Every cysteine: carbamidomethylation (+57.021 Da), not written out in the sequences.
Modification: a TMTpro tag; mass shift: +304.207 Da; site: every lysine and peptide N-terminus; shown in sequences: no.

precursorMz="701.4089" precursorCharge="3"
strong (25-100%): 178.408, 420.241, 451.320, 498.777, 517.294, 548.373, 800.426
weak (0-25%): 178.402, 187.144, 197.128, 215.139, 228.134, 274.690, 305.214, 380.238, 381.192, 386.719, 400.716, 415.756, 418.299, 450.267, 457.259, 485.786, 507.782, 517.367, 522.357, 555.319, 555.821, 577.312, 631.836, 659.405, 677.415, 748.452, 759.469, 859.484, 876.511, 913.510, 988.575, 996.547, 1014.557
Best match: DPPWITLVQAEPK
ID confidence: confident
Alternatives: -
PTMs: only the fixed ones
Calculated monoisotopic mass: 2101.2069 Da
Share of listed intensity explained: 58%
Bonds covered: 10 of 12
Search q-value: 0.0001
Order not fixed by the main ion series: P3-W4, L7-V8
Peak labels: 548.373 y2 | 800.426 b4 | 420.241 b1 | 451.320 y1 | 517.294 b2 | 996.547 b6-H2O | 748.452 y4 | 659.405 y3-H2O | 677.415 y3 | 913.510 b5 | 876.511 y5 | 1014.557 b6 | 859.484 y5-NH3 | 187.144 int. IT-CO | 274.690 y2 2+ | 197.128 int. IT-H2O | 381.192 int. PPW | 305.214 tag ion | 228.134 int. VQ | 215.139 int. IT

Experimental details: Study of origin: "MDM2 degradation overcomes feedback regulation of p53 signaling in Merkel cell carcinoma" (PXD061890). Biological source: Homo sapiens. Protease: trypsin. Mass spectrometer Orbitrap Fusion Lumos, fragmentation HCD.